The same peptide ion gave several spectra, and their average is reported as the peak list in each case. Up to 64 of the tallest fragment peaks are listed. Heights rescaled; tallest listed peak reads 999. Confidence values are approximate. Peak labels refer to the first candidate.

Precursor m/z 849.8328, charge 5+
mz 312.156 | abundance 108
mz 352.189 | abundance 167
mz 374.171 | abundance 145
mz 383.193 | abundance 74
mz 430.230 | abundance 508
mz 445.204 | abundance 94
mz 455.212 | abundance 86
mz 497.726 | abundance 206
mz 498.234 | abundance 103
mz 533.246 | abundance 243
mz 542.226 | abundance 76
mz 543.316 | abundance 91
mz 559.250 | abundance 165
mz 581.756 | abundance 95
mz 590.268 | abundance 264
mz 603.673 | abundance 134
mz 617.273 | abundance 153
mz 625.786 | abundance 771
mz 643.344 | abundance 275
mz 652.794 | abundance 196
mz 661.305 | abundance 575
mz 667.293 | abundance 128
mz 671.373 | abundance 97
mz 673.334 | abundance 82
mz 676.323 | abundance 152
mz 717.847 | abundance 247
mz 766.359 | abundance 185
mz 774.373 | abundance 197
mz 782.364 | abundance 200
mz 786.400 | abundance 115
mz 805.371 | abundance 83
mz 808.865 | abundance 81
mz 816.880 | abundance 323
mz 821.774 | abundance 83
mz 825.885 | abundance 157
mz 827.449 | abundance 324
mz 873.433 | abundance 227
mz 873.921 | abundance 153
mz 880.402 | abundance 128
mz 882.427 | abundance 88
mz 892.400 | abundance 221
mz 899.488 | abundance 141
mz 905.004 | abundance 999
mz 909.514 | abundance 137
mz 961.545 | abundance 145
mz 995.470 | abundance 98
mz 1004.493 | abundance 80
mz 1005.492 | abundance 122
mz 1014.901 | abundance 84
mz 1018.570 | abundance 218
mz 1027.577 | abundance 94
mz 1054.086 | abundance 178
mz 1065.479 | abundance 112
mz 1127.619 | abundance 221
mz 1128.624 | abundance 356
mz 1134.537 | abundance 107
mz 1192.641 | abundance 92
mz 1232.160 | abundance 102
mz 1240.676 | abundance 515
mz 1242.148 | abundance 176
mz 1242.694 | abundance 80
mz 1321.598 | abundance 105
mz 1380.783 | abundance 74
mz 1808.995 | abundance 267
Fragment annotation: 430.230 -> y4 | 543.316 -> y5 | 671.373 -> y6 | 786.400 -> y7 | 899.488 -> y8 | 1027.577 -> y9 | 1128.624 -> y10 | 1808.995 -> y16 | 905.004 -> y16(2+) | 603.673 -> y16(3+) | 961.545 -> y17(2+) | 1018.570 -> y18(2+) | 1054.086 -> y19(2+) | 1127.619 -> y20(2+) | 1240.676 -> y22(2+) | 827.449 -> y22(3+) | 667.293 -> b5 | 766.359 -> b6 | 880.402 -> b7 | 1232.160 -> y22-NH3(2+) | 374.171 -> int. PEF | 445.204 -> int. PEFA | 455.212 -> int. PVEE | 559.250 -> int. PEFAN
Proposed peptides:
#1 HHQTYVNN[+0.9840]AN[+0.9840]AALESLPEFANLPVEELITKLDQLPADK, 70%
#2 HHQTYVN[+0.9840]NAN[+0.9840]AALESLPEFANLPVEELITKLDQLPADK, 10%
#3 HHQTYVNNAN[+0.9840]AALESLPEFAN[+0.9840]LPVEELITKLDQLPADK, 5%
Same sequence; the site is what is uncertain.
Protein: Superoxide dismutase [Mn] (sodA, P00448) | Protein positions: 31-68 | Organism: Escherichia coli

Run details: Sample source (organism): Escherichia coli. Fragmentation was done with HCD.